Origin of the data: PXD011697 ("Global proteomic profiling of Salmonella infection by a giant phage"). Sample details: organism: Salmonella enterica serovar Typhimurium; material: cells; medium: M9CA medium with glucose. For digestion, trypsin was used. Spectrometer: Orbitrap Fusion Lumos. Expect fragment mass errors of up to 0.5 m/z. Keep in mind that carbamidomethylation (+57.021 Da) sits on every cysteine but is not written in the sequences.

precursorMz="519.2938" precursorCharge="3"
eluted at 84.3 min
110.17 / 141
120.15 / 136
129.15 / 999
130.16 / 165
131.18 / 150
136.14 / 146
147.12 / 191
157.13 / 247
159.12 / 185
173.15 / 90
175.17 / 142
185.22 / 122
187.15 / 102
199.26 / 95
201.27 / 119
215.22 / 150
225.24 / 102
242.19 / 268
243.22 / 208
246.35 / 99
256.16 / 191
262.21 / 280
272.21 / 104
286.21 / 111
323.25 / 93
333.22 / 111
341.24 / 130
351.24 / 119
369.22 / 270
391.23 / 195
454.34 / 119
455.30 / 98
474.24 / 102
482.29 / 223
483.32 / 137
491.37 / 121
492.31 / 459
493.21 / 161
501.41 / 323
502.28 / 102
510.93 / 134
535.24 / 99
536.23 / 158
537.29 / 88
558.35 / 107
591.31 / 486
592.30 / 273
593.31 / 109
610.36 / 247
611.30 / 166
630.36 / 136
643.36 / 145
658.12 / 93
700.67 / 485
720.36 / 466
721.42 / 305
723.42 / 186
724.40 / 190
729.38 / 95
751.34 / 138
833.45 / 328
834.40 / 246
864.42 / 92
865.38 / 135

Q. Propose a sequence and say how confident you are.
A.
* IQPGTLILEVTESR, 0.99

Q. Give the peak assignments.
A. y1-H2O (157.13), y1 (175.17), b2 (242.19), y2 (262.21), y3 (391.23), y4 (492.31), y4 isotope (493.21), y5 (591.31), b6 (610.36), y12^2 (658.12), y6 (720.36), b7 (723.42), y7 (833.45)

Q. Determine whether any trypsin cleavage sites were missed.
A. None present.

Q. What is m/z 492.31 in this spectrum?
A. mz=492.31; ion=y4; description=the last 4 residues (TESR), charge 1+